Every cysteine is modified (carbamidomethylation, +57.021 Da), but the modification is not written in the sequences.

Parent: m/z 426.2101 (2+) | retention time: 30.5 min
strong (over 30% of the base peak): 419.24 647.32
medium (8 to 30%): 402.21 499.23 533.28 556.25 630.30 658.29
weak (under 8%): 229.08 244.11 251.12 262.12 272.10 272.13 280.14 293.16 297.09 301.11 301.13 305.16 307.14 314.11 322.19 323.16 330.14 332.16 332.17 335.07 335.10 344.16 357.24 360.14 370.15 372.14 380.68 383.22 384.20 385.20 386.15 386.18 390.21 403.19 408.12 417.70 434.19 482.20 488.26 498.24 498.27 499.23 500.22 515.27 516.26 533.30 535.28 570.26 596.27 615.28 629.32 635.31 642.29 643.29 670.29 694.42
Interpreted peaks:
| m/z | ion |
|---|---|
| 322.19 | y2 |
| 419.24 | y3 |
| 533.28 | y4 |
| 647.32 | y5 |
| 305.16 | y2-NH3 |
| 402.21 | y3-NH3 |
| 515.27 | y4-H2O |
| 516.26 | y4-NH3 |
| 630.30 | y5-NH3 |
| 301.13 | b3-H2O |
| 417.70 | prec-NH3 2+ |
| 262.12 | int FN |
Call: GFNNPFR 99%
Mods: none
Precursor mass error: -3.4 ppm
Bonds covered: 4 of 6
Source protein: Large ribosomal subunit protein uL15 (rplO, B8H4F3)
Residues: 65-71
Taxon: Caulobacter vibrioides
Residues the ladder does not order: G1-F2, F6-R7

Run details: Species of origin: Caulobacter vibrioides NA1000. Sample details: strain: NA1000; material: whole cells. Digestion protease: trypsin. Instrument for these spectra: timsTOF Pro.